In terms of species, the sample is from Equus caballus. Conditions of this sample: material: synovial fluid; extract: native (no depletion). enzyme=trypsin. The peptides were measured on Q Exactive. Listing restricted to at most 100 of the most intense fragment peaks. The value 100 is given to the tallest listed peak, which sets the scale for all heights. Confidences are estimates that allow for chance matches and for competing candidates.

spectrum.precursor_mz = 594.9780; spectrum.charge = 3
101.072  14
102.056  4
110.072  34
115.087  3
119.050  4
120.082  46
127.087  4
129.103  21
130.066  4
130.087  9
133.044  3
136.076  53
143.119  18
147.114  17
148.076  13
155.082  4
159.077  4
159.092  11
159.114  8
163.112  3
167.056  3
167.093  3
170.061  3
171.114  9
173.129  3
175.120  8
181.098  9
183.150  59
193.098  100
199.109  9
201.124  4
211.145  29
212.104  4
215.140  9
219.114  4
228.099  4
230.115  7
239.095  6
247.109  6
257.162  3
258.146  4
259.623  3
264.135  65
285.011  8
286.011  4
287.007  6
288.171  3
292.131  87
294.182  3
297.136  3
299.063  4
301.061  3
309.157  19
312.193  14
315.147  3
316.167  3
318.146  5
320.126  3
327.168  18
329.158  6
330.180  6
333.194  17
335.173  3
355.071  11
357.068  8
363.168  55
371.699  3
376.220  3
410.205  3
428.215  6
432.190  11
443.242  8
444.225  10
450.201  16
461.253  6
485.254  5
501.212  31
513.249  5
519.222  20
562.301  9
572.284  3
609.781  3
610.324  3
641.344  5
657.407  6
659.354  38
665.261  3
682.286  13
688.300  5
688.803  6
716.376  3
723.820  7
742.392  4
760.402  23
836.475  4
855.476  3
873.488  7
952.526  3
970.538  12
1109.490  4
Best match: (+57.02)-YAASSYLPLTPTQWK
Estimated confidence: likely, 75%
Precursor neutral mass: 1781.912 Da
Annotated peaks: 101.072 Q immonium; 129.103 y1-H2O; 130.087 y1-NH3; 136.076 Y immonium; 147.114 y1; 159.077 internal-AS; 159.092 W immonium; 171.114 internal-TP-CO; 181.098 internal-TP-H2O; 183.150 internal-LP-CO; 193.098 a1; 199.109 internal-TP; 211.145 internal-LP; 212.104 internal-TQ-H2O; 215.140 internal-LT; 230.115 internal-TQ; 264.135 a2; 292.131 b2; 294.182 internal-PLT-H2O; 309.157 internal-PTQ-H2O; 312.193 internal-PLT; 315.147 internal-QW; 316.167 y2-NH3; 327.168 internal-PTQ; 330.180 y5^2; 333.194 y2; 335.173 a3; 363.168 b3; 371.699 y6-H2O^2; 428.215 internal-TPTQ; 432.190 b4-H2O; 443.242 y3-H2O; 444.225 y3-NH3; 450.201 b4; 461.253 y3; 513.249 internal-PTQW; 519.222 b5-H2O; 562.301 y4; 641.344 y5-H2O; 659.354 y5; 682.286 b6-H2O; 742.392 y6-H2O; 760.402 y6; 855.476 y7-H2O; 873.488 y7; 952.526 y8-H2O; 970.538 y8